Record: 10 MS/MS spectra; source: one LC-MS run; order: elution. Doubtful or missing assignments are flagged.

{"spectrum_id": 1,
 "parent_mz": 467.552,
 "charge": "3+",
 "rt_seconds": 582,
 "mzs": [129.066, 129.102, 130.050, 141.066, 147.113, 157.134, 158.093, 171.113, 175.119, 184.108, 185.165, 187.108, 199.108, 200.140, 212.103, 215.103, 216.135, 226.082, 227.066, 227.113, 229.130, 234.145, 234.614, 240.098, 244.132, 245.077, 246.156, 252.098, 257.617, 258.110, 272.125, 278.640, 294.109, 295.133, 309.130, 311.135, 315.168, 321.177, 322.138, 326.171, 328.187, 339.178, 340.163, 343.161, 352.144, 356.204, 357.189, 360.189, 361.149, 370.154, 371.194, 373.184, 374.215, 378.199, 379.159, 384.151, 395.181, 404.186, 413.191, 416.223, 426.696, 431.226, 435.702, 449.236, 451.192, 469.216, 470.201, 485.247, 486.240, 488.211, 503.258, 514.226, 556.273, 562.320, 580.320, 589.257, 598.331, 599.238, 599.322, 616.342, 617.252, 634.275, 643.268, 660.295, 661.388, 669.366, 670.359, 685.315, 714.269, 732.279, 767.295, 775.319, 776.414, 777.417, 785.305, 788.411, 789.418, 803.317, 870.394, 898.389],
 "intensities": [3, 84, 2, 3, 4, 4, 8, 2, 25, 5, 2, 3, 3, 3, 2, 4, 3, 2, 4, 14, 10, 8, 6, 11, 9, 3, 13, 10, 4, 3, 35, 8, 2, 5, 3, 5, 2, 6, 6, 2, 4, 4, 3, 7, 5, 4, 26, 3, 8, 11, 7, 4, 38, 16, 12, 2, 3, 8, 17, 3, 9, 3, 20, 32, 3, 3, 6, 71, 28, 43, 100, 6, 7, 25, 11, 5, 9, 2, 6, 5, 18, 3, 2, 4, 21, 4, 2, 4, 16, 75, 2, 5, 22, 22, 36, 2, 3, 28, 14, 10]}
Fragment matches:
ion	m/z
y1	175.119
y2	246.156
y3	374.215
y4	503.258
y5	616.342
b3	373.184
b4	488.211
b5	617.252
b5^2+	309.130
b6	714.269
b7	785.305
b8	898.389
y1-NH3	158.093
y2-NH3	229.130
y3-H2O	356.204
y3-NH3	357.189
y4-H2O	485.247
y5-H2O	598.331
y6-H2O	669.366
y6-NH3	670.359
b2-NH3	227.113
b4-H2O	470.201
b5-H2O	599.238
b7-H2O	767.295
b7-H2O^2+	384.151
a5	589.257
a8	870.394
internal ED[Dehydrated]	227.066
internal EQ-H2O	240.098
internal ED	245.077
internal EQ	258.110
internal LEQ	371.194
Shortlist:
1. SREDED[Dehydrated]ALEQAR, probability 65%

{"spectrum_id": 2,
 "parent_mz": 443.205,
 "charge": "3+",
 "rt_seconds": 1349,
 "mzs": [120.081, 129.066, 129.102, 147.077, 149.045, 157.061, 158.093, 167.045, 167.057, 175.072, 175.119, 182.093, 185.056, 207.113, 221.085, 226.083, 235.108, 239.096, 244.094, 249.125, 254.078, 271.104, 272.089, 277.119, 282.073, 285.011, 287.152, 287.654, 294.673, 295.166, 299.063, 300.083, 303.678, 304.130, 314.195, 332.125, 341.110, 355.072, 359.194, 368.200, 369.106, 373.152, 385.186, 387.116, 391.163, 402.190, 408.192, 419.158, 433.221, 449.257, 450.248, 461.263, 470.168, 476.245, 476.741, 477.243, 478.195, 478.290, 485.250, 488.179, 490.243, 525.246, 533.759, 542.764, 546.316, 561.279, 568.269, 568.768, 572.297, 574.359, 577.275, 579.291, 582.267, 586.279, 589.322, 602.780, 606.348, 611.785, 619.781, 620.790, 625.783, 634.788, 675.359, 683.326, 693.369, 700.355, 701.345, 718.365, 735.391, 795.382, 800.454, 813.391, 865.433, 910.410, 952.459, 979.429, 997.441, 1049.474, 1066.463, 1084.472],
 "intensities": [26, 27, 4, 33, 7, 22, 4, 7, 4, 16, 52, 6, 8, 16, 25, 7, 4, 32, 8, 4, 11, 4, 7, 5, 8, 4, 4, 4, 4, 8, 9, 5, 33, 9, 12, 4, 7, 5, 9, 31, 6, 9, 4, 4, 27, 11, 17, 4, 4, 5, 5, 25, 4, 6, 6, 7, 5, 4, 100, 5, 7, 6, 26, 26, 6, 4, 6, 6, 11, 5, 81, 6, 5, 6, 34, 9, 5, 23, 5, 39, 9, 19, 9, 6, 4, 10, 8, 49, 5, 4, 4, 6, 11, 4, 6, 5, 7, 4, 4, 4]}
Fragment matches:
ion	m/z
y1	175.119
y3	478.290
y4	606.348
y4^2+	303.678
y5	735.391
y5^2+	368.200
y7^2+	485.250
y8^2+	542.764
y9^2+	577.275
y9^3+	385.186
y10^2+	620.790
b2	175.072
b3	244.094
y1-NH3	158.093
y2-NH3	314.195
y3-NH3	461.263
y4-NH3	589.322
y4-NH3^2+	295.166
y5-NH3	718.365
y5-H2O^2+	359.194
y6-NH3	865.433
y6-NH3^2+	433.221
y7-NH3	952.459
y7-H2O^2+	476.245
y7-NH3^2+	476.741
y8-H2O^2+	533.759
y9-H2O^2+	568.269
y10-H2O^2+	611.785
b2-H2O	157.061
b3-H2O	226.083
b4-H2O	341.110
a2	147.077
internal S[Dehydrated]D-H2O	167.045
internal S[Dehydrated]D	185.056
internal SF-CO	207.113
internal SF	235.108
internal FE-CO	249.125
internal SS[Dehydrated]D-H2O	254.078
internal SS[Dehydrated]D	272.089
internal FE	277.119
internal S[Dehydrated]DSF	419.158
internal EQFR	561.279
immonium F	120.081
y7-NH3^2+ 13C	477.243
y9-H2O^2+ 13C	568.768
Shortlist:
1. SSS[Dehydrated]DSFEQFRR, probability 65%
2. SSSD[Dehydrated]SFEQFRR, probability 25%
The doubt is over which residue is modified.

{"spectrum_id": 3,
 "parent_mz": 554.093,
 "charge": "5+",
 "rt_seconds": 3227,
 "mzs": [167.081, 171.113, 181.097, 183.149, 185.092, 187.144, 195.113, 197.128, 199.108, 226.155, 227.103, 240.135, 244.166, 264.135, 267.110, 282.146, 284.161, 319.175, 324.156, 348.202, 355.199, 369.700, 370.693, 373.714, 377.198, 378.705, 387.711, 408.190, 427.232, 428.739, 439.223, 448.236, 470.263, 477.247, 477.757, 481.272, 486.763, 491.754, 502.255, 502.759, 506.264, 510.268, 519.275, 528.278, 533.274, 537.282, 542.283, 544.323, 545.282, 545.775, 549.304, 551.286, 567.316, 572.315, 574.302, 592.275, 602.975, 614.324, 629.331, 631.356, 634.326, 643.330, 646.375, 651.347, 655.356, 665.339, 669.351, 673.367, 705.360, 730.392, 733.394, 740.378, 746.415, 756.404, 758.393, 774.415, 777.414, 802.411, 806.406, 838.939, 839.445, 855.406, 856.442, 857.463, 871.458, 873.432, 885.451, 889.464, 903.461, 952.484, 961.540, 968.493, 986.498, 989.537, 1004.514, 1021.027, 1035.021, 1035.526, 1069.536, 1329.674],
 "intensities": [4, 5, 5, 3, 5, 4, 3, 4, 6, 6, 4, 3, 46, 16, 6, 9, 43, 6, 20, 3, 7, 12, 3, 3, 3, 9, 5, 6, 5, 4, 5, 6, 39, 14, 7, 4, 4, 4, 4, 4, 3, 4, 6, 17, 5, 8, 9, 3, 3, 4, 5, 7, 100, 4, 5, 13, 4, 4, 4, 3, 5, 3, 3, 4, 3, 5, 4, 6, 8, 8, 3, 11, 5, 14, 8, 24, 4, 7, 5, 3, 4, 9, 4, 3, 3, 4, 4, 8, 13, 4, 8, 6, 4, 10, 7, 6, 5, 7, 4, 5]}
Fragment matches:
ion	m/z
y2	244.166
y4	470.263
y5	567.316
y5^2+	284.161
y9	961.540
y9^2+	481.272
y11^2+	614.324
b5	572.315
b6	673.367
b7	774.415
b7^2+	387.711
b8	871.458
b9^2+	486.763
b10^2+	551.286
b12	1329.674
b12^2+	665.339
b15^2+	838.939
b16^2+	903.461
y2-H2O	226.155
y3-H2O	355.199
y5-H2O	549.304
y10-NH3^2+	537.282
y16-NH3^2+	889.464
b6-H2O	655.356
b7-H2O	756.404
b7-H2O^2+	378.705
b8-H2O^2+	427.232
b9-H2O^2+	477.757
b10-H2O^2+	542.283
b13-NH3^2+	705.360
b19-H2O^2+	1035.021
b19-NH3^2+	1035.526
a5	544.323
a7	746.415
internal PS-H2O	167.081
internal TP-CO	171.113
internal TP-H2O	181.097
internal PS	185.092
internal PP	195.113
internal TP	199.108
internal EP	227.103
internal PPS-H2O	264.135
internal HE	267.110
internal PPS	282.146
internal EPP	324.156
internal PIH	348.202
internal PIHE	477.247
internal PIHEP	574.302
b15^2+ 13C	839.445
Shortlist:
1. RKADTTTPTT[Formyl]IDPIHEPPSLPPEPK, probability 70%
2. RKADTTTPT[Formyl]TIDPIHEPPSLPPEPK, probability 15%
The doubt is over which residue is modified.

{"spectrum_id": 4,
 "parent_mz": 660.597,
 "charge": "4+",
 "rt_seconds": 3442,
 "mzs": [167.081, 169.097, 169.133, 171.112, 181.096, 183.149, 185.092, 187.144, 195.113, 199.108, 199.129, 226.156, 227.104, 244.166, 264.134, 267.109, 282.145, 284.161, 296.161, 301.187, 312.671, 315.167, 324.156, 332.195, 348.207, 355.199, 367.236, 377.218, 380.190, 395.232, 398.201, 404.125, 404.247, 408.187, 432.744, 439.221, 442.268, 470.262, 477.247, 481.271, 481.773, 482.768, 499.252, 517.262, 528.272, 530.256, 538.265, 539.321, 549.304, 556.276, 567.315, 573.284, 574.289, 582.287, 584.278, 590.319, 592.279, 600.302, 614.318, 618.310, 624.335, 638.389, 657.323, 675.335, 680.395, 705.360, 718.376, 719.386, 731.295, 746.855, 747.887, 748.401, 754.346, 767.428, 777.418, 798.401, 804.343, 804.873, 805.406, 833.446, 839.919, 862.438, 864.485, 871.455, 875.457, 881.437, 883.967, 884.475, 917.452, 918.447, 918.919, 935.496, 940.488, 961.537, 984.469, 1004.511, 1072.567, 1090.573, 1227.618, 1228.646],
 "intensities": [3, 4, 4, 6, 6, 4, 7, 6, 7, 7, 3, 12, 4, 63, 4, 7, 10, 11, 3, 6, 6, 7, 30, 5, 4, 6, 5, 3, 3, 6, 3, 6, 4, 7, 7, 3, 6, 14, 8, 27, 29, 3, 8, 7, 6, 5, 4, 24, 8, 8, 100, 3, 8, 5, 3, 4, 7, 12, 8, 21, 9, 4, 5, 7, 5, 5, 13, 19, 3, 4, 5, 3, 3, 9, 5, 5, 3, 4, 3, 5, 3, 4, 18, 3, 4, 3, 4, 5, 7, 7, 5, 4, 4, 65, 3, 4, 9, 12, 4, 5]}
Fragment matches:
ion	m/z
y2	244.166
y4	470.262
y5	567.315
y5^2+	284.161
y6	680.395
y7	767.428
y8	864.485
y8^2+	432.744
y9	961.537
y9^2+	481.271
y10	1090.573
y11^2+	614.318
y13^2+	719.386
y14^2+	805.406
b3	315.167
b5	517.262
b6	618.310
b9	917.452
b15^2+	839.919
y2-H2O	226.156
y3-H2O	355.199
y5-H2O	549.304
y6-NH3^2+	332.195
y10-H2O	1072.567
b4-H2O	398.201
b5-H2O	499.252
b6-H2O	600.302
b8-H2O	798.401
a6	590.319
internal PS-H2O	167.081
internal TP-CO	171.112
internal TP-H2O	181.096
internal PS	185.092
internal PP	195.113
internal TP	199.108
internal EP	227.104
internal PPS-H2O	264.134
internal HE	267.109
internal PPS	282.145
internal EPP	324.156
internal IHE	380.190
internal PPSL	395.232
internal PIHE	477.247
y9^2+ 13C	481.773
Shortlist:
1. KADTTTPTTID[Carbamidomethyl]PIHEPPSLPPEPK, probability 65%

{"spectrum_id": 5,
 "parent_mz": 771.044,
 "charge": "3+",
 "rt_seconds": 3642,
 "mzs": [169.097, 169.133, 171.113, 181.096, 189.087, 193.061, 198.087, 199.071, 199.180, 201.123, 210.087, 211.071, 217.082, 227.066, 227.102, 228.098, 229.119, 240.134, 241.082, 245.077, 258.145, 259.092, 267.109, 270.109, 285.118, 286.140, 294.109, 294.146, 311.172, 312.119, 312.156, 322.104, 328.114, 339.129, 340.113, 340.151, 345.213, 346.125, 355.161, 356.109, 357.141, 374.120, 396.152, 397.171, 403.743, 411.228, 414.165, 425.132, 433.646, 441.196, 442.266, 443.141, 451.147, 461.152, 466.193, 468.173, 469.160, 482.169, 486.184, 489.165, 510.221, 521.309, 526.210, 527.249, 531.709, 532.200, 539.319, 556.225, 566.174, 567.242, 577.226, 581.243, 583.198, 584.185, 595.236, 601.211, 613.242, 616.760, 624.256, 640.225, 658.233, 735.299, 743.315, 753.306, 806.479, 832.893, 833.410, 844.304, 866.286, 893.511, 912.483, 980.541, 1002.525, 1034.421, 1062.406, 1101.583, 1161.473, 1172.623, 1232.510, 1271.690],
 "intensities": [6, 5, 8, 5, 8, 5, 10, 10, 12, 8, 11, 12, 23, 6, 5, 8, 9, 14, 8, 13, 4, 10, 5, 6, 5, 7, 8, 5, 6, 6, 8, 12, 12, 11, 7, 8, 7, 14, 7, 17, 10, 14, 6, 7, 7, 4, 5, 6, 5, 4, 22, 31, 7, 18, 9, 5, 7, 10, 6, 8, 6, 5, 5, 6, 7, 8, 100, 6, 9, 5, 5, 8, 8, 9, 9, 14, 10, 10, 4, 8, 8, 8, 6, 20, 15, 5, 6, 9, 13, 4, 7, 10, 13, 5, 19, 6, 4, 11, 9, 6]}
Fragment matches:
ion	m/z
y3	345.213
y4	442.266
y5	539.319
y8	806.479
y8^2+	403.743
y9	893.511
y10	980.541
b4	489.165
b7	866.286
b9	1062.406
b10	1161.473
b11	1232.510
y5-H2O	521.309
b2-CH4SO	181.096
internal AVS-H2O	240.134
internal AVS	258.145
Shortlist:
1. M[Oxidation]PDEPEEPVVAVSSPAVPPPTK, carrying a sodium ion in place of a proton (+21.982 Da) at an undetermined site, probability 90%

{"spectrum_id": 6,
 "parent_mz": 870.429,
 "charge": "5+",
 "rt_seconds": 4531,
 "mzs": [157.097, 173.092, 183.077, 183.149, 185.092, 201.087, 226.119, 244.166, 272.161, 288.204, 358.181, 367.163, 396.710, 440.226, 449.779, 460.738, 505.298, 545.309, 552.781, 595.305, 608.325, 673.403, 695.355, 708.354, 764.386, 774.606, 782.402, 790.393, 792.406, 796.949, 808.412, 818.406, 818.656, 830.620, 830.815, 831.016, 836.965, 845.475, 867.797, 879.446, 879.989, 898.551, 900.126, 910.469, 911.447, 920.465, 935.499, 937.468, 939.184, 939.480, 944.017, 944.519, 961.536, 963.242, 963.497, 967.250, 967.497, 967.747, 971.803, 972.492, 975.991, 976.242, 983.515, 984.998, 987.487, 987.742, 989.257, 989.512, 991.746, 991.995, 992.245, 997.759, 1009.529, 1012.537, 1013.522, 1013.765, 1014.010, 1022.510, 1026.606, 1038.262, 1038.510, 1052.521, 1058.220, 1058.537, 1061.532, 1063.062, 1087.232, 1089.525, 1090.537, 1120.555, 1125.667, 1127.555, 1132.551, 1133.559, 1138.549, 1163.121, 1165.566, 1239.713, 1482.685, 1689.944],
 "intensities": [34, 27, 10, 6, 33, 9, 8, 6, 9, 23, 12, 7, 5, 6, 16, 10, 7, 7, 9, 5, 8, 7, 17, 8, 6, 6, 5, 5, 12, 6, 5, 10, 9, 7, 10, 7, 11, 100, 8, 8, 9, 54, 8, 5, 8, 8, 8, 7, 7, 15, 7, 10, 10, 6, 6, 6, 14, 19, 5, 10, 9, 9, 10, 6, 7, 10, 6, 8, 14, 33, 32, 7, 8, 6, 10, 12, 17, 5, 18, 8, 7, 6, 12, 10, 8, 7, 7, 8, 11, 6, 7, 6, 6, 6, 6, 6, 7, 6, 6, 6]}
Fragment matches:
ion	m/z
y2	288.204
y4	545.309
y5	673.403
y7	898.551
y7^2+	449.779
y8	1026.606
y9	1125.667
y10	1239.713
y13^2+	796.949
y14	1689.944
y14^2+	845.475
y17^2+	1061.532
y20^3+	808.412
y22^3+	900.126
b2	201.087
b6	595.305
y8-NH3^2+	505.298
y14-NH3^2+	836.965
y15-H3PO4^2+	879.989
y15-NH3^2+	920.465
y16-H3PO4^2+	944.017
y17-H3PO4^2+	1012.537
y17-H2O^2+	1052.521
y18-H3PO4^2+	1063.062
y20-H3PO4^2+	1163.121
b2-H2O	183.077
b4-H2O	367.163
a2	173.092
y16-H3PO4^2+ 13C	944.519
Shortlist:
1. EAPSPLMIHSPQM[Oxidation]SQFQSLTHQS[Phospho]PPQQNVQPKKQELR, probability 50%
2. EAPSPLM[Oxidation]IHSPQMSQFQSLTHQS[Phospho]PPQQNVQPKKQELR, probability 45%
The doubt is over which residue is modified.

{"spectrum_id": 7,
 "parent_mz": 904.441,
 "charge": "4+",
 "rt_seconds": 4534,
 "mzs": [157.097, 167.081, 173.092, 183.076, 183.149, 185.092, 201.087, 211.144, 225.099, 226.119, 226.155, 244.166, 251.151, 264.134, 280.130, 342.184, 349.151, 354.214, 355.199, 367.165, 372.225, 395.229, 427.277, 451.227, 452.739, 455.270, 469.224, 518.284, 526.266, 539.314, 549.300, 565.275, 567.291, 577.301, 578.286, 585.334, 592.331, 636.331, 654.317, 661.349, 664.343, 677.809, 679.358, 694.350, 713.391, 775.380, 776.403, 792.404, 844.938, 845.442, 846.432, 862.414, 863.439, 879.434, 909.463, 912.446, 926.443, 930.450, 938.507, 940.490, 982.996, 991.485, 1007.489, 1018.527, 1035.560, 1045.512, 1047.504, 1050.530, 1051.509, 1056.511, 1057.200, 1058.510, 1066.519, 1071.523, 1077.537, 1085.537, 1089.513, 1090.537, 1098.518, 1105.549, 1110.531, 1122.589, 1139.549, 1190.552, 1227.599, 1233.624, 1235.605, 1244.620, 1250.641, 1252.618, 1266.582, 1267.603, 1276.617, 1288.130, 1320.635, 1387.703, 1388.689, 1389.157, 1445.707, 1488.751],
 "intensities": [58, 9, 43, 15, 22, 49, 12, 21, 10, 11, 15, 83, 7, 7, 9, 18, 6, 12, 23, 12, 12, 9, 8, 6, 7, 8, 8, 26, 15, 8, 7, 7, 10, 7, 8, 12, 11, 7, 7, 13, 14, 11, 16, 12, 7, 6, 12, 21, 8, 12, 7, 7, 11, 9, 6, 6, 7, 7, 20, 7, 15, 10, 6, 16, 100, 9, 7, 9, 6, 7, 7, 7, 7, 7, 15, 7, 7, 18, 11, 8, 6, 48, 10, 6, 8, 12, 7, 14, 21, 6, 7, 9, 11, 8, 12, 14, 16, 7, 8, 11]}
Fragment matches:
ion	m/z
y2	244.166
y3	372.225
y5	585.334
y6	713.391
y8	938.507
y9	1035.560
y9^2+	518.284
y10	1122.589
y11	1250.641
y12	1387.703
y12^2+	694.350
y13	1488.751
y15^2+	844.938
y16^2+	909.463
y17^2+	982.996
y19^2+	1090.537
y22^2+	1276.617
y26^3+	1007.489
y28^3+	1077.537
b2	201.087
y2-H2O	226.155
y3-H2O	354.214
y3-NH3	355.199
y9-NH3	1018.527
y10-NH3	1105.549
y11-NH3	1233.624
y22-CH4SO^2+	1244.620
y22-H2O^2+	1267.603
b2-H2O	183.076
b3-H2O	280.130
b4-H2O	367.165
b6-H2O	577.301
b10-H2O	1045.512
a2	173.092
internal PS-CO	157.097
internal PS-H2O	167.081
internal PL-CO	183.149
internal PS	185.092
internal PL	211.144
internal HS	225.099
internal PQ	226.119
internal IH	251.151
internal PLM	342.184
internal PSPL	395.229
internal PPQQ	451.227
internal PLMI	455.270
internal MIHS	469.224
internal PSPLM	526.266
internal PPQQN	565.275
internal PQQNV	567.291
internal PLMIH	592.331
internal PPQQNV	664.343
internal PLMIHS	679.358
y15^2+ 13C	845.442
Shortlist:
1. EAPSPLMIHSPQM[Oxidation]SQFQ[Deamidated]SLTHQSPPQQNVQPK, probability 90%

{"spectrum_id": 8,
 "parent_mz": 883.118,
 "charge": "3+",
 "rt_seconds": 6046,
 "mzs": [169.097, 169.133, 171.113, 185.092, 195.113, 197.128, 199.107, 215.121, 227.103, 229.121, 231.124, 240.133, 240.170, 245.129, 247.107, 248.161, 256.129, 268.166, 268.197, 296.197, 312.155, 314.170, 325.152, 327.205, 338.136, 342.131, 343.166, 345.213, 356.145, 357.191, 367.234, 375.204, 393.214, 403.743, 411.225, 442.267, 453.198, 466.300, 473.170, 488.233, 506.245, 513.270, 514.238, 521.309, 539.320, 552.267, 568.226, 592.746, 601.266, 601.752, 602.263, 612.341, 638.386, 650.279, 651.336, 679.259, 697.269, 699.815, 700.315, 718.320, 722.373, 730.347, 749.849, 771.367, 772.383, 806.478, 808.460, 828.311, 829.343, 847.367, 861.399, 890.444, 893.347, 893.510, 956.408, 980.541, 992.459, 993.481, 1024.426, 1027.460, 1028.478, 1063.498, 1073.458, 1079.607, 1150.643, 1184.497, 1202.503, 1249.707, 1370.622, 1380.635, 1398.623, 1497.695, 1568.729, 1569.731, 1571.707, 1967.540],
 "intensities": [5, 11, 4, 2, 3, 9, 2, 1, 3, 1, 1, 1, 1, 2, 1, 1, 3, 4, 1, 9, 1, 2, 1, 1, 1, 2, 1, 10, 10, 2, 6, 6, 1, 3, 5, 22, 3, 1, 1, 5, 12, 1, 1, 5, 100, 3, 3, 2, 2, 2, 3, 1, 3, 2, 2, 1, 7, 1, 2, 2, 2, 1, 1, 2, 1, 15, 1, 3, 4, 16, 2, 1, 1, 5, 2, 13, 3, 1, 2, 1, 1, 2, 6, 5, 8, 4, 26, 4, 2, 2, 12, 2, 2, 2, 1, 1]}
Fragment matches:
ion	m/z
y2	248.161
y3	345.213
y4	442.267
y5	539.320
y6	638.386
y8	806.478
y8^2+	403.743
y9	893.510
y10	980.541
y11	1079.607
y12	1150.643
y13	1249.707
b2	247.107
b3	375.204
b4	506.245
b6	718.320
b7	847.367
b9	1073.458
b10	1202.503
b10^2+	601.752
b11^2+	650.279
b12	1398.623
b12^2+	699.815
b13	1497.695
b14	1568.729
y3-H2O	327.205
y5-H2O	521.309
b3-H2O	357.191
b4-H2O	488.233
b6-H2O	700.315
b7-H2O	829.343
b10-H2O	1184.497
b10-H2O^2+	592.746
a12	1370.622
internal PA	169.097
internal PV-CO	169.133
internal VA	171.113
internal SP	185.092
internal PP	195.113
internal PV	197.128
internal PT	199.107
internal EP	227.103
internal SPA	256.129
internal PAV	268.166
internal PVV	296.197
internal EPE-H2O	338.136
internal PDE	342.131
internal EPE	356.145
internal PVVA	367.234
internal PPPT	393.214
internal PEEP	453.198
internal PVVAV	466.300
internal MPDE	473.170
internal PEEPV	552.267
internal PDEPE	568.226
internal PEEPVV	651.336
internal PDEPEE	697.269
b14 13C	1569.731
Shortlist:
1. [Formyl]-FAKMPDEPEEPVVAVSSPAVPPPTK, probability 80%

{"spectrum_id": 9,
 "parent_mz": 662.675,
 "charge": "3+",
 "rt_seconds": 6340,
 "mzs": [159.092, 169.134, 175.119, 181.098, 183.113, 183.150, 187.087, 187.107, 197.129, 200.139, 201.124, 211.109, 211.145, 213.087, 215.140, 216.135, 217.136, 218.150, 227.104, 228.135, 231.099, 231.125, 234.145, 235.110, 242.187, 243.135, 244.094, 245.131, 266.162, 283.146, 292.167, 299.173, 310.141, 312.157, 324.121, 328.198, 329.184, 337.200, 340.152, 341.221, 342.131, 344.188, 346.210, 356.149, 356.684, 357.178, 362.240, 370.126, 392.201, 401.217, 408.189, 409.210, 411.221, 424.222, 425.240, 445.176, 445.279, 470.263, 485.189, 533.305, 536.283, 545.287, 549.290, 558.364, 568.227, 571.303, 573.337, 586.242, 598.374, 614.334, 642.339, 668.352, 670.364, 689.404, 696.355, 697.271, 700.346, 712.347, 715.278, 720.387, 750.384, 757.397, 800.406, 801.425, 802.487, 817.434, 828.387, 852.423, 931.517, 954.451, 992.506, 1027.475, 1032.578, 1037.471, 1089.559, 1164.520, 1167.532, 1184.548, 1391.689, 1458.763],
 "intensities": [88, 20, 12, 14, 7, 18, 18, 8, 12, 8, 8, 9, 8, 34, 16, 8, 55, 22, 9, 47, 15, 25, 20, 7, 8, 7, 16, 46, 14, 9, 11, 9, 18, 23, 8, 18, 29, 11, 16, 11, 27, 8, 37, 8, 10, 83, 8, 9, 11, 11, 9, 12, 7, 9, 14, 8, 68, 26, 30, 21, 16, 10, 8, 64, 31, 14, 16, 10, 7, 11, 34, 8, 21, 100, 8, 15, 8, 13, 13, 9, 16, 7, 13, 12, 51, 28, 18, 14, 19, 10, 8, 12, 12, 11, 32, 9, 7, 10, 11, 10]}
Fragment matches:
ion	m/z
y2	218.150
y3	346.210
y4	445.279
y5	558.364
y6	689.404
y7	802.487
y9	1032.578
b2	228.135
b3	357.178
b4	470.263
b6	696.355
b8	954.451
b10	1184.548
y2-NH3	201.124
y3-H2O	328.198
b2-NH3	211.109
b3-NH3	340.152
b9-H2O	1037.471
a2	200.139
a3	329.184
internal VQA	299.173
internal IVQ	341.221
internal PT[Formyl]E	356.149
internal PT[Formyl]EE	485.189
internal PT[Formyl]EET	586.242
internal PT[Formyl]EETE	715.278
Shortlist:
1. INELPT[Formyl]EETEIMIVQAK, probability 80%

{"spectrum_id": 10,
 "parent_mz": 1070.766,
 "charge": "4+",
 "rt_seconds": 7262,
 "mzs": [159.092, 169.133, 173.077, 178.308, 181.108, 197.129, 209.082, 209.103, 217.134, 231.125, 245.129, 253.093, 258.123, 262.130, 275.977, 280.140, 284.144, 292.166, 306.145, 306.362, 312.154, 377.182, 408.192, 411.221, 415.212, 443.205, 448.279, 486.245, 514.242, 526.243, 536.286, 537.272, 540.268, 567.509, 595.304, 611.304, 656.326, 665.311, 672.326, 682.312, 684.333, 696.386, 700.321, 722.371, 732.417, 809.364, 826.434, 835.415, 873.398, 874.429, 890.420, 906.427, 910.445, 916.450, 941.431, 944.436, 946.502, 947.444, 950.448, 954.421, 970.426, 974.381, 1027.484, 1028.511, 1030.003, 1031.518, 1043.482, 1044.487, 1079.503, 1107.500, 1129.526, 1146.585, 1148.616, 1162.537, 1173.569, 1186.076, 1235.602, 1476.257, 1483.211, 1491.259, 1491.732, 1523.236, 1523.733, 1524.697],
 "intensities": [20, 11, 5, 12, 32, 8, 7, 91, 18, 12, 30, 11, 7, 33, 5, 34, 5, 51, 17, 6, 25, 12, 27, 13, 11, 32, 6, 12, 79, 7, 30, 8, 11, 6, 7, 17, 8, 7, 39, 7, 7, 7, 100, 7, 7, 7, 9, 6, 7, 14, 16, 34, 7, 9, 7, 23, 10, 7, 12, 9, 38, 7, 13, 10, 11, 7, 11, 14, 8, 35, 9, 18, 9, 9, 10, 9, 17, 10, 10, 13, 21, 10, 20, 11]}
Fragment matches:
ion	m/z
y4	448.279
y5	611.304
y8	970.426
y15^2+	950.448
b2	209.103
b3	280.140
b4	443.205
b5	514.242
b6	700.321
b8	944.436
b9	1107.500
b10	1235.602
b26^2+	1523.236
y8-CH4SO	906.427
y9-CH4SO	1043.482
y12-H2O^2+	722.371
y15-H2O^2+	941.431
b3-H2O	262.130
b6-H2O	682.312
a2	181.108
a4	415.212
a5	486.245
a6	672.326
a8	916.450
internal PV-CO	169.133
internal PV	197.129
internal PF-CO	217.134
internal PF	245.129
internal HD	253.093
internal AW	258.123
internal YK	292.166
internal AAY	306.145
internal PVD	312.154
internal AAYA	377.182
internal PFY	408.192
internal PFYK	536.286
internal PVDVE	540.268
immonium W	159.092
y9-CH4SO 13C	1044.487
b26^2+ 13C	1523.733
Shortlist:
1. HAAYAWPFYKPVDVEALGLHDYC[Carbamidomethyl]DIIKHPM[Oxidation]DM[Dioxidation]STIK, probability 40%

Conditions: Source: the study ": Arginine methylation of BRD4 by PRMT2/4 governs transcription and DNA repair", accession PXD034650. The sample was prepared from Homo sapiens. Recorded for this sample: strain: HEK293T; material: Myc-BRD4 immunoprecipitate gel band; genotype: overexpression of Myc-BRD4. Proteins were cut into peptides with trypsin. Fragmentation was carried out by HCD, with Orbitrap Fusion Lumos as the instrument.